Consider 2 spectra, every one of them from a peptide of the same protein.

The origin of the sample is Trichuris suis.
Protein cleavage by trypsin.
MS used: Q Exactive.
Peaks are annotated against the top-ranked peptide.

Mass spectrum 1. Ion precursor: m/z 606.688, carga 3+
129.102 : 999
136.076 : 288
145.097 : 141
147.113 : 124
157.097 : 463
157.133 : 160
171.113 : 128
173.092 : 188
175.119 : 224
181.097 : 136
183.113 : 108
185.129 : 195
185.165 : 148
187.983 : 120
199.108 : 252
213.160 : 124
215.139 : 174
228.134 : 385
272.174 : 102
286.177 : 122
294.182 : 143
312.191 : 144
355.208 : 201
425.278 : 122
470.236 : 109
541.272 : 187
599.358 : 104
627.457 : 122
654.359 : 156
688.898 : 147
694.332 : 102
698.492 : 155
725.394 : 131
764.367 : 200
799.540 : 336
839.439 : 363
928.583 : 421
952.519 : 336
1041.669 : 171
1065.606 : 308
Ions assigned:
  129.10 a2+
  147.11 y1+
  157.10 b2+
  157.13 int AL-CO
  171.11 int VA
  181.10 int TP-H2O
  185.13 int AL
  199.11 int TP
  215.14 int LT
  228.13 b3+
  286.18 int ALT
  294.18 int LTP-H2O
  312.19 int LTP
  355.21 y3+
  425.28 int PTIL
  470.24 y4+
  541.27 y5+
  654.36 y6+
  688.90 y13++
  725.39 y7+
  839.44 y8+
  952.52 y9+
  1065.61 y10+
Peptide call: GVALTPTILLNALADHAK [confident, 99%]

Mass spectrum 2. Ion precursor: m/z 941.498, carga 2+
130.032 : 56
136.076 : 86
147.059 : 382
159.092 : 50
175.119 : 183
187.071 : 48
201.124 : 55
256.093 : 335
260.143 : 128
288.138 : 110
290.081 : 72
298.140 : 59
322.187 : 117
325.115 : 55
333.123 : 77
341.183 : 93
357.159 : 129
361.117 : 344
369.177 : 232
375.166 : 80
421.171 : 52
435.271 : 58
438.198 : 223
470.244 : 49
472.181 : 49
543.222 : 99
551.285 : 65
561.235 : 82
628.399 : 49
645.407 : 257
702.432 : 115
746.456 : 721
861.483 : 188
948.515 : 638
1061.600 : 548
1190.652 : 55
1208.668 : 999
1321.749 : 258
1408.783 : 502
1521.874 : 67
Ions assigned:
  175.12 y1+
  187.07 b2+
  201.12 int LS
  260.14 int C[Propionamide]L-CO
  288.14 int C[Propionamide]L
  290.08 int DC[Propionamide]
  322.19 y2+
  333.12 a3+
  361.12 b3+
  435.27 y3+
  543.22 b5-H2O+
  561.24 b5+
  645.41 y5+
  746.46 y6+
  861.48 y7+
  948.52 y8+
  1061.60 y9+
  1190.65 y10-H2O+
  1208.67 y10+
  1321.75 y11+
  1408.78 y12+
  1521.87 y13+
Peptide call: ADC[Propionamide]LSIFLSDTPLLFR [probable, 90%]

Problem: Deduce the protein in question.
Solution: Uncharacterized protein (M513_01126, A0A085MKZ7).

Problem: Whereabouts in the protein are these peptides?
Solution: GVALTPTILLNALADHAK (60-77), ADCLSIFLSDTPLLFR (126-141).

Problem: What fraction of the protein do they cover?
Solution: 34 of 469 amino acid residues (7%).